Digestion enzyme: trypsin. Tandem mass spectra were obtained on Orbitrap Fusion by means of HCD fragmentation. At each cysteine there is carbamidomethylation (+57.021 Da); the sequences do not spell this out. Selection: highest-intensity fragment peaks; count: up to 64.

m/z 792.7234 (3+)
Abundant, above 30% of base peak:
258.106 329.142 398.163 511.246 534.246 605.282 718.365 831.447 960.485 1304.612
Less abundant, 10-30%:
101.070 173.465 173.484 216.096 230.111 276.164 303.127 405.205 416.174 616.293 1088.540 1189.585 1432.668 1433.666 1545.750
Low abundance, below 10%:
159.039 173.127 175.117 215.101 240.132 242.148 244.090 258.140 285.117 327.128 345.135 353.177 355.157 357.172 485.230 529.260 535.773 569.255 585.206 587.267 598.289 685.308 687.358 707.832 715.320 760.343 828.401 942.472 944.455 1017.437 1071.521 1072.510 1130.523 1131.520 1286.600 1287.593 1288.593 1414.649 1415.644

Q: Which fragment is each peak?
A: 175.117 (y1) | 276.164 (y2) | 405.205 (y3) | 534.246 (y4) | 605.282 (y5) | 718.365 (y6) | 831.447 (y7) | 960.485 (y8) | 1088.540 (y9) | 1189.585 (y10) | 1304.612 (y11) | 1432.668 (y12) | 1545.750 (y13) | 159.039 (b1) | 258.106 (b2) | 329.142 (b3) | 416.174 (b4) | 529.260 (b5) | 616.293 (b6) | 944.455 (b9) | 1072.510 (b10) | 1288.593 (b12) | 587.267 (y5-H2O) | 942.472 (y8-H2O) | 1071.521 (y9-NH3) | 535.773 (y9-H2O(2+)) | 1286.600 (y11-H2O) | 1287.593 (y11-NH3) | 1414.649 (y12-H2O) | 1415.644 (y12-NH3) | 707.832 (y12-H2O(2+)) | 828.401 (y14-H2O(2+)) | 398.163 (b4-H2O) | 511.246 (b5-H2O) | 598.289 (b6-H2O) | 685.308 (b7-H2O) | 230.111 (a2) | 216.096 (int(SQ)) | 240.132 (int(VAS-H2O)) | 242.148 (int(QL)) | 244.090 (int(QD)) | 258.140 (int(VAS)) | 285.117 (int(SSQ-H2O)) | 303.127 (int(SSQ)) | 327.128 (int(QDT-H2O)) | 345.135 (int(QDT)) | 357.172 (int(LQD)) | 485.230 (int(QLQD)) | 101.070 (imm. Q) | 1433.666 (y12 13C)

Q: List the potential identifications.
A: (+43.01)-DVASLSSQLQDTQELLAEETR - 90%